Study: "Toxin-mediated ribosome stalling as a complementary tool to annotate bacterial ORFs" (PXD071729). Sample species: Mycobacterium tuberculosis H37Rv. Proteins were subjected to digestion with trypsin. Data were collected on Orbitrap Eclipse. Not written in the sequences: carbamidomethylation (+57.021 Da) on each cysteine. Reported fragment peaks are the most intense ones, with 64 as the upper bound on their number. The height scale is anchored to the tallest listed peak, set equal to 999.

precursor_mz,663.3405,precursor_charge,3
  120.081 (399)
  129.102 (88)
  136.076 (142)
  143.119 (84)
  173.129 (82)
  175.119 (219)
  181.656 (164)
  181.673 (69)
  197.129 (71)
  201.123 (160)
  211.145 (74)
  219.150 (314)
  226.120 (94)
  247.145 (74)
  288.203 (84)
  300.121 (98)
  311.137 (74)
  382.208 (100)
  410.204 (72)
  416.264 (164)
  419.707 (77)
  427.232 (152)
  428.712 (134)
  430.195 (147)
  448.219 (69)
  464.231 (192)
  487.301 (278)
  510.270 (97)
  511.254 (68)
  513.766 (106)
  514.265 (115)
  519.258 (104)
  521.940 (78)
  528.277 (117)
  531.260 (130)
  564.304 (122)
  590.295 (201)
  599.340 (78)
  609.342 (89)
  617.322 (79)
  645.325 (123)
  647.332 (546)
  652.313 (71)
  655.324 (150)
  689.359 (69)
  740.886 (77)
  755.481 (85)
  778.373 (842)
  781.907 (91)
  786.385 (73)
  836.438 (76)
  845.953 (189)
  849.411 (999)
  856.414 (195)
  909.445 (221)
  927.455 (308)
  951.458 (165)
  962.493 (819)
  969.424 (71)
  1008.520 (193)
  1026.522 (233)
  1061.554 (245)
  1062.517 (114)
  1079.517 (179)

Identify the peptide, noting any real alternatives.
QAAGVTVNDAVLAMCAGALR, 99%

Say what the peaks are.
- 175.119: y1+
- 288.203: y2+
- 416.264: y4+
- 487.301: y5+
- 647.332: y6+
- 778.373: y7+
- 849.411: y8+
- 962.493: y9+
- 1061.554: y10+
- 427.232: b5+
- 528.277: b6+
- 856.414: b9+
- 927.455: b10+
- 1026.522: b11+
- 311.137: b4-NH3+
- 410.204: b5-NH3+
- 510.270: b6-H2O+
- 511.254: b6-NH3+
- 609.342: b7-H2O+
- 909.445: b10-H2O+
- 1008.520: b11-H2O+
- 173.129: internal VT-CO
- 201.123: internal VT
- 430.195: internal TVND

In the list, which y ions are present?
y1, y2, y4, y5, y6, y7, y8, y9 and y10.